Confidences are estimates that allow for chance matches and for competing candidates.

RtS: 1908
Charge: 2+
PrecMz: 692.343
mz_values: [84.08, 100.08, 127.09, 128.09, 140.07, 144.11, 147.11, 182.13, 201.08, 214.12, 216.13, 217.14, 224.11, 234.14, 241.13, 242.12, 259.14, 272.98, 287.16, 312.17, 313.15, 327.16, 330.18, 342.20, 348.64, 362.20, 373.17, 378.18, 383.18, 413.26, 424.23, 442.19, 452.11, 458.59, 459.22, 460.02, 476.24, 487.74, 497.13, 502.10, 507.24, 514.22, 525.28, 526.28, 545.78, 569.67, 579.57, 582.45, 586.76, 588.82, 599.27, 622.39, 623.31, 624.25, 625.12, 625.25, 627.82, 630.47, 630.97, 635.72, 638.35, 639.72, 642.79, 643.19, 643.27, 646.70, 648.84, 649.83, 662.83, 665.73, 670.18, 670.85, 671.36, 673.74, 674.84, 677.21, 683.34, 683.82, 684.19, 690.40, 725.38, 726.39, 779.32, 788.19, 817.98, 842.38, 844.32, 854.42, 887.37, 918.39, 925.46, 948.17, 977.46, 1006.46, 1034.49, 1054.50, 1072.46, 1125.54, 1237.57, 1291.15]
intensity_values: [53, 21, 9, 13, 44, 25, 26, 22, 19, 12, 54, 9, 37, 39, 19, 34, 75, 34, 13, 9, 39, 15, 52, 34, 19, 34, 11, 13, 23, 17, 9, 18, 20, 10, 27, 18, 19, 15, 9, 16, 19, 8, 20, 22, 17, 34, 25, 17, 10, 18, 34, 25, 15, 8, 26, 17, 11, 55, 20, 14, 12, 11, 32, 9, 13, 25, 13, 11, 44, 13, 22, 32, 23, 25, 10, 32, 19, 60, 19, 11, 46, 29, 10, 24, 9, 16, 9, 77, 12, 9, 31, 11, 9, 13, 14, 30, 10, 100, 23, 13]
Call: SK[Carbamyl]AEAESLYQSK (likely, 65%) / [Carbamyl]-SKAEAESLYQSK (long shot, 20%)
Taxon: Homo sapiens
Precursor neutral mass: 1382.671 Da
Annotation for the leading candidate: imm K-NH3 = 84.08 | y_2-H2O = 216.13 | y_2 = 234.14 | b_2-H2O = 241.13 | b_2-NH3 = 242.12 | b_2 = 259.14 | b_3-H2O = 312.17 | b_3-NH3 = 313.15 | b_3 = 330.18 | y_3 = 362.20 | b_4-NH3 = 442.19 | b_4 = 459.22 | y_5 = 638.35 | precursor-H2O++ = 683.34 | precursor-NH3++ = 683.82 | y_6 = 725.38 | b_8-NH3 = 842.38 | y_7 = 854.42 | y_8 = 925.46 | y_9 = 1054.50 | y_10 = 1125.54 | b_11 = 1237.57

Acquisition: The biological material was derived from Haloferax mediterranei ATCC 33500. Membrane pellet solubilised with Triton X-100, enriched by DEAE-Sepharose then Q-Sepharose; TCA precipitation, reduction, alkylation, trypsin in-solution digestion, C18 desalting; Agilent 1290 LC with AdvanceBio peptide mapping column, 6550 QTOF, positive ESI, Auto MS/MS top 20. Experimental condition: strain: R-4 (ATCC 33500); material: membrane fraction (detergent micelles); genotype: wild type; treatment: anaerobic with 50 mM nitrate (denitrifying); time: 6 days anaerobic incubation; medium: 20% salt water with 0.5% yeast extract; extract: Triton X-100 solubilised membrane proteins; method: reversed-phase peptide LC, positive ESI QTOF, Auto MS/MS. Digestion of the proteins employed trypsin. Fragmentation: CID.